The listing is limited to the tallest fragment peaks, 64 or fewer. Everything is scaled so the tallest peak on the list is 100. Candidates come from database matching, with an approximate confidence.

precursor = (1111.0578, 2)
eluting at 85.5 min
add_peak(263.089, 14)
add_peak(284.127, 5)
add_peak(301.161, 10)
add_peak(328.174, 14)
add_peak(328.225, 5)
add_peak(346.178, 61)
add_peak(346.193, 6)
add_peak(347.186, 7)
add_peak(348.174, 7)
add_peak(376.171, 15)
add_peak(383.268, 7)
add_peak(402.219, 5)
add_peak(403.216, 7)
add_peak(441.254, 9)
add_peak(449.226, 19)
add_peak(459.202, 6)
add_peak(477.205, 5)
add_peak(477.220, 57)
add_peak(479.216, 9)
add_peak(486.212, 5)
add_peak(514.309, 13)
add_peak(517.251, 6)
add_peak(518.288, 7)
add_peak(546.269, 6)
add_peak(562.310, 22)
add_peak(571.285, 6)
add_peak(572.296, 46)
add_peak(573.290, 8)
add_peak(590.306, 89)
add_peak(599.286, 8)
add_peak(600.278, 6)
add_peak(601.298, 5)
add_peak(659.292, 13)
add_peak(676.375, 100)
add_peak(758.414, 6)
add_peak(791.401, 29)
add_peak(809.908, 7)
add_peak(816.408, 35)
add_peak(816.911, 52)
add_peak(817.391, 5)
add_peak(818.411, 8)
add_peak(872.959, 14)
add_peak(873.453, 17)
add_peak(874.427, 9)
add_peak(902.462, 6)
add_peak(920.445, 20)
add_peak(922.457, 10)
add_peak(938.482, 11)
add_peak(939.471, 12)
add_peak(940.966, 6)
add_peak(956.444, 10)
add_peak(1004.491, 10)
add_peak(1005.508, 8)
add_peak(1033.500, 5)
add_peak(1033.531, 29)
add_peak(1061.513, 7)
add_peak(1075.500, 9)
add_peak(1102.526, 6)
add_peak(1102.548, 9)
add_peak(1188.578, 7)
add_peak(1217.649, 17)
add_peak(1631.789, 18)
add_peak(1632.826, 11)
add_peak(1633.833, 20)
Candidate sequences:
1) TLMMLPADMALIEDPEFRK, 99%
Error: +0.8 ppm; Neutral mass: 2220.101 Da; Residues the ladder does not order: T1-M3, P6-M9, P15-K19
Labelled peaks: 263.089: MM internal, 328.174: b3-H2O, 346.178: b3, 376.171: LMM internal, 449.226: a4, 459.202: b4-H2O, 477.220: b4, 562.310: a5, 572.296: b5-H2O, 590.306: b5, 599.286: PADMAL internal, 676.375: y5, 791.401: y6, 816.408: y14++, 816.911: y14++ isotope, 872.959: y15++, 873.453: y15++ isotope, 920.445: y7, 938.482: y16++, 1033.531: y8, 1075.500: b10, 1102.548: p-NH3++, 1188.578: b11, 1217.649: y10, 1631.789: y14

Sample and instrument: In terms of species, the sample is from Adineta vaga. Sample conditions: material: whole animal soluble protein extract. Enzyme used for proteolysis: trypsin. MS/MS acquired on timsTOF Pro.